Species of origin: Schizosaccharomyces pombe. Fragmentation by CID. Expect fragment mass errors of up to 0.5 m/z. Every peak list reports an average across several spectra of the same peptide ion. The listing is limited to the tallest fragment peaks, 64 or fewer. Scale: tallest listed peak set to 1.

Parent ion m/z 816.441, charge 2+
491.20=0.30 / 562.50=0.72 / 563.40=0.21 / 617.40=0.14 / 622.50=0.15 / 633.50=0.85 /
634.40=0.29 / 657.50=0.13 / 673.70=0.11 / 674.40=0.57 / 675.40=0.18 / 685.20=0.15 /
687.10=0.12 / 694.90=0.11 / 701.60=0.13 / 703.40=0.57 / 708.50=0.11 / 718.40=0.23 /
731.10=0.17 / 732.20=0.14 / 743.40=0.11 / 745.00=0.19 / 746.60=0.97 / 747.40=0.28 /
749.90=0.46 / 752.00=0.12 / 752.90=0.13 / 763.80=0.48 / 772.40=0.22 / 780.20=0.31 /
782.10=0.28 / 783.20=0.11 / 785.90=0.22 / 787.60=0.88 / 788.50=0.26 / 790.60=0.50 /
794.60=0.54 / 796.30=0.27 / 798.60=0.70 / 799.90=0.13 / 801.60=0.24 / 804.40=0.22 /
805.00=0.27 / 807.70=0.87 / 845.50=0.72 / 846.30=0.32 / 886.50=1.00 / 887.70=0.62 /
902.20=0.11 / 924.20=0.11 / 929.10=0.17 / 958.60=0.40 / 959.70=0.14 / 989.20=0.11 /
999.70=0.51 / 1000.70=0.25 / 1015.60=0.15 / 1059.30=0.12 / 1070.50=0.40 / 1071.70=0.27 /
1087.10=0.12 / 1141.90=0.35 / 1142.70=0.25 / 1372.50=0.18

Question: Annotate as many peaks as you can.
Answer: 491.20 = b4; 562.50 = b5; 563.40 = b5 M+1; 617.40 = y5; 633.50 = b6; 634.40 = b6 M+1; 657.50 = y6-NH3; 674.40 = y6; 675.40 = y6 M+1; 746.60 = b7; 747.40 = b7 M+1; 787.60 = y7; 788.50 = y7 M+1; 807.70 = precursor-H2O²⁺; 845.50 = b8; 886.50 = y8; 958.60 = b9; 959.70 = b9 M+1; 999.70 = y9; 1000.70 = y9 M+1; 1015.60 = b10; 1070.50 = y10; 1071.70 = y10 M+1; 1141.90 = y11

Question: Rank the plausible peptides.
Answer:
1) Q[-17.0265]LEHAAIVLGNNELK (0.99)

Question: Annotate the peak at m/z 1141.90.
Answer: The ion y11 gives the peak at m/z 1141.90; it corresponds to the last 11 residues (AAIVLGNNELK), charge 1+.

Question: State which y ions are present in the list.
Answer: y5, y6, y7, y8, y9, y10 and y11.

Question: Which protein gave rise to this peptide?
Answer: Uncharacterized helicase C17H9.02 (SPAC17H9.02, O13799), residues 994 to 1008.

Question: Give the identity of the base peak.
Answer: The peak at m/z 886.50 comes from y8, that is, the last 8 residues (VLGNNELK), charge 1+.